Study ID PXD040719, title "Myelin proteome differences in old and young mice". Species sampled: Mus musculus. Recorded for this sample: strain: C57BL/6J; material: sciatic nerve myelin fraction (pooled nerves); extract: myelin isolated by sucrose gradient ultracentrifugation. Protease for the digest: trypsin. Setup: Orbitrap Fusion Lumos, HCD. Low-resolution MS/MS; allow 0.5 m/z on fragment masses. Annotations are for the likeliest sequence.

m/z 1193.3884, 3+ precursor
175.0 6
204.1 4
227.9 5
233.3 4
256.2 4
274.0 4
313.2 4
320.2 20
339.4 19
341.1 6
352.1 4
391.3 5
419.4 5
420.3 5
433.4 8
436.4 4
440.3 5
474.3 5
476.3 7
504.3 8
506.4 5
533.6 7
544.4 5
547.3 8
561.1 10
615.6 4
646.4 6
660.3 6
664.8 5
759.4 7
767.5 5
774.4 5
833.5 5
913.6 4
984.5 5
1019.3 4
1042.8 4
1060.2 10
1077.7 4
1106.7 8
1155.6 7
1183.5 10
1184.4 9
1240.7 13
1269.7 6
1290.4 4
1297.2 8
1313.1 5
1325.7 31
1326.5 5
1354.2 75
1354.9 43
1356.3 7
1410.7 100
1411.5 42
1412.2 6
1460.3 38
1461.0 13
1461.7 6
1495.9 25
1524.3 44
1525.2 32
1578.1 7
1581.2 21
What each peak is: 320.2 b(3), 391.3 a(4), 419.4 b(4), 474.3 y(3), 504.3 a(5), 660.3 b(7), 759.4 b(8), 1155.6 y(18)(2+), 1183.5 y(19)(2+), 1240.7 y(20)(2+), 1269.7 b(14), 1297.2 y(21)(2+), 1325.7 y(22)(2+), 1354.2 y(23)(2+), 1410.7 y(24)(2+), 1460.3 y(25)(2+), 1495.9 y(26)(2+), 1524.3 y(27)(2+)
Likeliest peptide: YGVVLGAVIGGILGVVLLLLLLFYLIRYCWLR
Certainty: 0.90
Other contenders: none close
Modified residues: none
Formula: C178H285N39O36S
Theoretical neutral mass: 3577.1390 Da
Mass error: +1.2 ppm
Share of listed intensity explained: 51%
From protein: Myelin protein P0 (Mpz, P27573)
Species: Mus musculus
Order not fixed by the main ion series: Y1-V3, V15-C29, W30-R32